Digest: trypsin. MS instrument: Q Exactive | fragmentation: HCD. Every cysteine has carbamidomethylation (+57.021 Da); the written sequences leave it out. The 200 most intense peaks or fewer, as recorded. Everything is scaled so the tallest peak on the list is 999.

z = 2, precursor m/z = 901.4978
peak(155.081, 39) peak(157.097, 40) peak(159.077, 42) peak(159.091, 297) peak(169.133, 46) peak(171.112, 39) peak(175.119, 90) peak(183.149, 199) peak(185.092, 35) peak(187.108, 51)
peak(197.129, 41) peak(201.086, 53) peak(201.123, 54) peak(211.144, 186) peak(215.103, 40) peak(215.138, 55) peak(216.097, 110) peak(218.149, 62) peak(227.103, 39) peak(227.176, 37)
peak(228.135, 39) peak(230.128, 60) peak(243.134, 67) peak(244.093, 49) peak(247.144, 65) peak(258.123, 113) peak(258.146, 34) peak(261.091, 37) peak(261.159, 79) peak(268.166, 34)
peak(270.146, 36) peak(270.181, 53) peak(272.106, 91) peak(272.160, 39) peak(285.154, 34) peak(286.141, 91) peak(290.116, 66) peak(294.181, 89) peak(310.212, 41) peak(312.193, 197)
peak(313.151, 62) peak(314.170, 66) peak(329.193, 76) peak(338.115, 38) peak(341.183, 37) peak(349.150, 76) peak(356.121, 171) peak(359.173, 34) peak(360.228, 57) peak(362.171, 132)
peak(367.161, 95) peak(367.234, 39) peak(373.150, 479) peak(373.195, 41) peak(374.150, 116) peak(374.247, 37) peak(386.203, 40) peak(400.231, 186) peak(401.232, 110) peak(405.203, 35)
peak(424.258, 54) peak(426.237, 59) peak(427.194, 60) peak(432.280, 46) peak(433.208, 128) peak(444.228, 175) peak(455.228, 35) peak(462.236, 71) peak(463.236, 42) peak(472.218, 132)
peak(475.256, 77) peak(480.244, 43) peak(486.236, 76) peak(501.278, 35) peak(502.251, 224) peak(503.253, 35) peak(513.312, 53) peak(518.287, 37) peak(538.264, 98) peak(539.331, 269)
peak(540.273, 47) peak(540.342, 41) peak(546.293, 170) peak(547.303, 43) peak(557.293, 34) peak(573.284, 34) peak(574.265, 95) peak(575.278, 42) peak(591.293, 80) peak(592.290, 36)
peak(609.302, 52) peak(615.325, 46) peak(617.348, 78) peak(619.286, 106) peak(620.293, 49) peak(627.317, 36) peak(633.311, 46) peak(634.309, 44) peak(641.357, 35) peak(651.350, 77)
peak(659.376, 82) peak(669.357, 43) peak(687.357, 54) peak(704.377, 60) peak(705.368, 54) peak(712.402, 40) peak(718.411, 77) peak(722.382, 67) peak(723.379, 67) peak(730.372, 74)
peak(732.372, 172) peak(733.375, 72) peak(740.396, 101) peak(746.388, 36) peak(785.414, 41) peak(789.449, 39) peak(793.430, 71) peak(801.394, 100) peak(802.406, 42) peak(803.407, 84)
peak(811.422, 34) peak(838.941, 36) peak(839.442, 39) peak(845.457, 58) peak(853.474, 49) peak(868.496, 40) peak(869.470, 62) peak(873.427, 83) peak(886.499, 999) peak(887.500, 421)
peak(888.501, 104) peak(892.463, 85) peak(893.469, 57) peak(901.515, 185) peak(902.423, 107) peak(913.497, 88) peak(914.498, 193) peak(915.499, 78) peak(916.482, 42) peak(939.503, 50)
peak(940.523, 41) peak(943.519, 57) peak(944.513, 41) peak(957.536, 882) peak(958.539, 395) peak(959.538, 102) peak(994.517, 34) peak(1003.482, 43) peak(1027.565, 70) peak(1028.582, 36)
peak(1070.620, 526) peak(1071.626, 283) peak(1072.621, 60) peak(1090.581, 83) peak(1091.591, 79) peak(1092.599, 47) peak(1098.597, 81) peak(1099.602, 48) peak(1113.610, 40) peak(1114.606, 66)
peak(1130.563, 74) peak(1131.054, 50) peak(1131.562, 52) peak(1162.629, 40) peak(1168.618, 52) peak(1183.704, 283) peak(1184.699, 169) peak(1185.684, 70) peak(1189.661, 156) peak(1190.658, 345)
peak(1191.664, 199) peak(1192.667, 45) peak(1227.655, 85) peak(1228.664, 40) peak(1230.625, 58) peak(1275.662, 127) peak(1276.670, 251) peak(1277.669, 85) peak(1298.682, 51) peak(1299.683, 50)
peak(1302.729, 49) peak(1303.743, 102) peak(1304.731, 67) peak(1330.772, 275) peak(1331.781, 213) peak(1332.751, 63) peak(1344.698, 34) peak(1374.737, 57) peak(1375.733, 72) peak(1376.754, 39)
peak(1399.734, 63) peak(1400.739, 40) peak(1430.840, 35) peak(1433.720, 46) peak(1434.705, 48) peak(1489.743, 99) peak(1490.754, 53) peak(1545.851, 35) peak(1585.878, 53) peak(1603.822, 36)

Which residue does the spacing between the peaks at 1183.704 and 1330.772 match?
The spacing comes out at 147.068. That corresponds to phenylalanine (F), residue mass 147.068.

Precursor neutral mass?
The m/z less the proton mass (1.00728), all multiplied by 2, is 1800.981 Da.

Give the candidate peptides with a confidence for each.
WADVFLIAPATANTIAK
How sure: firm

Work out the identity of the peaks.
159.09 imm(W); 201.12 y2-NH3; 218.15 y2; 230.13 a2; 258.12 b2; 270.15 int. PAT; 286.14 int. ADV; 341.18 int. APAT; 360.23 int. VFL; 362.17 int. DVF; 373.15 b3; 374.15 b3 M+1; 432.28 y4; 433.21 int. ADVF; 455.23 int. PATAN; 472.22 b4; 475.26 int. DVFL; 591.29 a5; 619.29 b5; 620.29 b5 M+1; 704.38 a6; 718.41 y7; 732.37 b6; 733.38 b6 M+1; 789.45 y8; 845.46 b7; 868.50 y9-H2O; 869.47 y9-NH3; 886.50 y9; 887.50 y9 M+1; 888.50 y9 M+2; 957.54 y10; 958.54 y10 M+1; 959.54 y10 M+2; 1070.62 y11; 1071.63 y11 M+1; 1072.62 y11 M+2; 1183.70 y12; 1184.70 y12 M+1; 1330.77 y13; 1331.78 y13 M+1
Likely interfering peptide: TNPLVNAFCLGVIPAGR, 2+, precursor 899.99. Ions: 175.12 y1; 216.10 b2; 313.15 b3; 400.23 y4; 426.24 b4; 513.31 y5; 1130.56 b10; 1399.73 b13